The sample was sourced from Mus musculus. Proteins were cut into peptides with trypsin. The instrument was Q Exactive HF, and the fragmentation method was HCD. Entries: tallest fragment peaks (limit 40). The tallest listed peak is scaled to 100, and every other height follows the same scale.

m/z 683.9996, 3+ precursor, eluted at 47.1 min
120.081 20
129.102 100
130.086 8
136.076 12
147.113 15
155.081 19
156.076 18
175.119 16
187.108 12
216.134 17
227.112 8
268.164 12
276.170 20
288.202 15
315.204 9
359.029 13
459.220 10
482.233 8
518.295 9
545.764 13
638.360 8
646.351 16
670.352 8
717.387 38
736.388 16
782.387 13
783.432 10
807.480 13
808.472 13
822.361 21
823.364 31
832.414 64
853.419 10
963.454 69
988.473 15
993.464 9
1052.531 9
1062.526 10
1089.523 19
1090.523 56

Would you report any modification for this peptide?
Yes, the peptide has deamidation on N12.

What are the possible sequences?
FKTPEDAQAVMN[+0.9840]AQTEIR (firm)

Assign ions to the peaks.
120.08 is imm(F) | 175.12 is y_1 | 276.17 is b_2 | 288.20 is y_2 | 459.22 is b_8^2+ | 482.23 is y_8^2+ | 518.30 is y_4 | 646.35 is y_5 | 717.39 is y_6 | 832.41 is y_7 | 963.45 is y_8 | 988.47 is b_9 | 1062.53 is y_9

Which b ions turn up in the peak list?
b2, b8 and b9.

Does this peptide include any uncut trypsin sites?
Yes; the enzyme missed 1, after K2.

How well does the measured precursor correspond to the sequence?
Expected m/z 684.0018; deviation -3.3 ppm.